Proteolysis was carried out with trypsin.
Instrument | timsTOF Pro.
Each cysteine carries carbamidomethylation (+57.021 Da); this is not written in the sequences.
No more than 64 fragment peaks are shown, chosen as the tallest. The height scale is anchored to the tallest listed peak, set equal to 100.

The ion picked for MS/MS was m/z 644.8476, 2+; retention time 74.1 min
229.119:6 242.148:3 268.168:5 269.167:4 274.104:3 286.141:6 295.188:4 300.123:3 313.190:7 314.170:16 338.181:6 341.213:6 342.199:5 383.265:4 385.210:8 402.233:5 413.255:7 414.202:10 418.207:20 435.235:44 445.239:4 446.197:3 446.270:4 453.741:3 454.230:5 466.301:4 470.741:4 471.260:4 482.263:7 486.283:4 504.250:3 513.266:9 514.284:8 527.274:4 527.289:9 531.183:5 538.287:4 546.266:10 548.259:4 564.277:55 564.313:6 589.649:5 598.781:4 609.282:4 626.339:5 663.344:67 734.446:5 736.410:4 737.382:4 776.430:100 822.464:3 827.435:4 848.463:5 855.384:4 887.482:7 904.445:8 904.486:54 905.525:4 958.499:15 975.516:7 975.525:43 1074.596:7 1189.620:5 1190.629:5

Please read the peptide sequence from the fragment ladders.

At charge 2+, a precursor m/z of 644.8476 gives a neutral mass of 1287.681 Da.

y series, reading in from the C-terminus, initial value water plus a proton (19.018):
y2 338.181: +319.163 = a gap (could be R + Y, in either order)
y3 435.235: +97.054 = P
y4 564.277: +129.042 = E
y5 663.344: +99.067 = V
y6 776.430: +113.086 = L/I
y7 904.486: +128.056 = Q
y8 975.525: +71.039 = A
y9 1074.596: +99.071 = V
y10 1189.620: +115.024 = D
Going from the last y ion to the whole peptide (MH+): 99.07 = V

Stepping through the b ions from the N-terminus, beginning from a proton (1.007):
b 314.170: +313.163 = an open gap
b 385.210: +71.040 = A
b 513.266: +128.056 = Q

These steps get as far as VDVAQLVEP<gap 319.163>, leaving the gaps open. L stands for leucine or isoleucine, which have the same mass.

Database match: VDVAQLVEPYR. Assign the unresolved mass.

YR accounts for the 319.163 gap (calc. 319.164).
The peptide's calculated mass is 1287.682 Da.

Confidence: firm, 99%
Marked peaks: 229.12 [internal VE], 242.15 [internal QL], 286.14 [internal DVA], 314.17 [b3], 338.18 [y2], 342.20 [internal LVE], 385.21 [b4], 418.21 [y3-NH3], 435.24 [y3], 513.27 [b5], 546.27 [y4-H2O], 564.28 [y4], 663.34 [y5], 776.43 [y6], 904.49 [y7], 958.50 [y8-NH3], 975.53 [y8], 1074.60 [y9], 1189.62 [y10], 1190.63 [y10 isotope]